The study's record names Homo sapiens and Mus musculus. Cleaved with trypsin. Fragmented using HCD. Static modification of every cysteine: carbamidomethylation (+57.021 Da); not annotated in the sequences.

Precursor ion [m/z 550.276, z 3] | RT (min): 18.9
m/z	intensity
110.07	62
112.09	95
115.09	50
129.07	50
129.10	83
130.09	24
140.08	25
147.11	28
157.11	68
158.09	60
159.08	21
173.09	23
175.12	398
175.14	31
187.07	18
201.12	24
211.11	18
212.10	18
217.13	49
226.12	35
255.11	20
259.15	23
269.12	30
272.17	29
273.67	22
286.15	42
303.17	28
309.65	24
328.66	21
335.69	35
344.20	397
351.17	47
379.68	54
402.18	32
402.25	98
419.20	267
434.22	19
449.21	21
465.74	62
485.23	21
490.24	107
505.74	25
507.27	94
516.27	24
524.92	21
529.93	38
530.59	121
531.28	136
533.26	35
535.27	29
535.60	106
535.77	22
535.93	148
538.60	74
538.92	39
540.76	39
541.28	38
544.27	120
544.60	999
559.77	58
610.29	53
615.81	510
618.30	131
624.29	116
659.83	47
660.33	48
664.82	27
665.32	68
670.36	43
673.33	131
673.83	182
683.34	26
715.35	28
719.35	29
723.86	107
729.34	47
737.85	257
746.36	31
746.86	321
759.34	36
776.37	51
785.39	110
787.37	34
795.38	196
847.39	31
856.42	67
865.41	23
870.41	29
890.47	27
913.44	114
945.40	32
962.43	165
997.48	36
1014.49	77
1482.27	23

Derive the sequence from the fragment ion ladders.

Charge 3+ and m/z 550.276 put the neutral mass of the precursor at 1647.806 Da.

The y series goes from the C-terminus, and its starting value is water plus a proton (19.018):
y1 175.12: +156.10 = R
y2 303.17: +128.05 = Q
y3 402.25: +99.08 = V
y4 531.28: +129.03 = E
From the last y ion up to MH+: 1117.53 = a gap of unknown composition

b series, read from the N-terminus, starting from a proton (1.007):
b? 419.20: +418.19 = a gap of unknown composition
b? 490.24: +71.04 = A
b? 618.30: +128.06 = Q
b? 719.35: +101.05 = T
b? 776.37: +57.02 = G
b? 847.39: +71.02 = A
b? 962.43: +115.04 = D

Between the cleavages of b 962.43 and y 531.28, by the precursor mass: 156.11 = R

The steps fix [gap 418.19]AQTGADREVQR, where a mass stands for residues that they leave open.

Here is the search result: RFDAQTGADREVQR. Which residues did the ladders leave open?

418.19: RFD, 418.196 by calculation
Total: 1647.808 Da calculated, 1647.806 Da from the precursor.

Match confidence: secure, 99%
Peak annotations: {"112.09": "Imm-R-NH3", "129.07": "internal GA", "157.11": "y1-H2O", "158.09": "y1-NH3", "159.08": "internal TG", "175.12": "y1", "187.07": "internal DA", "286.15": "y2-NH3", "303.17": "y2", "309.65": "b5++", "335.69": "y5-NH3++", "344.20": "y5++", "351.17": "b6-H2O++", "379.68": "b7-H2O++", "402.18": "b3-NH3", "402.25": "y3", "419.20": "b3", "465.74": "y8++", "490.24": "b4", "516.27": "y9++", "531.28": "y4", "544.27": "prec-H2O+++", "544.60": "prec-NH3+++", "559.77": "b10++", "615.81": "y11++", "618.30": "b5", "624.29": "b11++", "664.82": "b12-H2O++", "665.32": "b12-NH3++", "670.36": "y5-NH3", "673.33": "y12++", "673.83": "b12++", "719.35": "b6", "729.34": "b13-NH3++", "737.85": "b13++", "746.86": "y13++", "759.34": "b7-NH3", "776.37": "b7", "785.39": "y6-NH3", "847.39": "b8", "856.42": "y7-NH3", "913.44": "y8-NH3", "945.40": "b9-NH3", "962.43": "b9", "1014.49": "y9-NH3"}